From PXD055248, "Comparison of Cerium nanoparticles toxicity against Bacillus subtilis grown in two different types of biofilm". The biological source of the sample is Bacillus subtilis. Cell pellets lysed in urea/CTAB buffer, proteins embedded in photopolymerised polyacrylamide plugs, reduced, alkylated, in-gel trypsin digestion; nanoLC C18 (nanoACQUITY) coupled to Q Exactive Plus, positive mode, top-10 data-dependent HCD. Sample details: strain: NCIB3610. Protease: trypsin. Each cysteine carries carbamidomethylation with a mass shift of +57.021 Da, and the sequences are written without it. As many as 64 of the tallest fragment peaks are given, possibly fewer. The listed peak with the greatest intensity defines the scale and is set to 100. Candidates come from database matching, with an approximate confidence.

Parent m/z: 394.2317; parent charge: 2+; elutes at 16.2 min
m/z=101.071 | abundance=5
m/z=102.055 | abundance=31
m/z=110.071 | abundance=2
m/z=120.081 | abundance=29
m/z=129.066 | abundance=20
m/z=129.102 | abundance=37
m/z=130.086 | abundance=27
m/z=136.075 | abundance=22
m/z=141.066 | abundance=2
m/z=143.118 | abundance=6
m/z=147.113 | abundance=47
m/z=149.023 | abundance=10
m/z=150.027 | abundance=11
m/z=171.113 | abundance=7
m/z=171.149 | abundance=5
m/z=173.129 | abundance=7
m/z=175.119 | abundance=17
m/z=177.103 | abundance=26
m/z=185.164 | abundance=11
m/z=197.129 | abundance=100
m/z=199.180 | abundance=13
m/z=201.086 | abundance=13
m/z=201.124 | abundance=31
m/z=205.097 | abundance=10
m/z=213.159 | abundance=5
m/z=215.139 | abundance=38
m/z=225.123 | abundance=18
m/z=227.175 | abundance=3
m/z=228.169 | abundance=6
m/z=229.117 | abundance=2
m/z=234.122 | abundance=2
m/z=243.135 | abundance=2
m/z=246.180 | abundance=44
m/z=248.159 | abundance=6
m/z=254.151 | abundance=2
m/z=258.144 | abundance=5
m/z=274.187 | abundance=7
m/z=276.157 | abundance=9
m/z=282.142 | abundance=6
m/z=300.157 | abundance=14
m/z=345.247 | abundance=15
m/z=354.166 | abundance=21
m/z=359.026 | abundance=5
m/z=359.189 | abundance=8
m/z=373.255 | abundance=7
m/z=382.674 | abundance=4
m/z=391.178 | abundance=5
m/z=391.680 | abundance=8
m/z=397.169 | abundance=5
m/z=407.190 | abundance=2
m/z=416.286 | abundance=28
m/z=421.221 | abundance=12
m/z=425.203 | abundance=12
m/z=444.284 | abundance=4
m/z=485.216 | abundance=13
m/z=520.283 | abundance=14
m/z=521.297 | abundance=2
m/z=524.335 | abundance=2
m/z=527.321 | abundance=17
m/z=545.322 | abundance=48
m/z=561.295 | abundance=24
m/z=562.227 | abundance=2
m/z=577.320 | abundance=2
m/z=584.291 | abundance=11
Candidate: EIEAVVK
Certainty: 0.98
Not ruled out: none
Explained intensity: 44%; Stretches of unproven order: E1-I2
Interpreted peaks: 147.11 = y1 | 246.18 = y2 | 345.25 = y3 | 416.29 = y4 | 545.32 = y5 | 243.14 = b2 | 129.10 = y1-18 | 130.09 = y1-17 | 228.17 = y2-18 | 527.32 = y5-18 | 225.12 = b2-18 | 354.17 = b3-18 | 425.20 = b4-18 | 102.06 = a1 | 215.14 = a2 | 282.14 = internal EAV-18 | 300.16 = internal EAV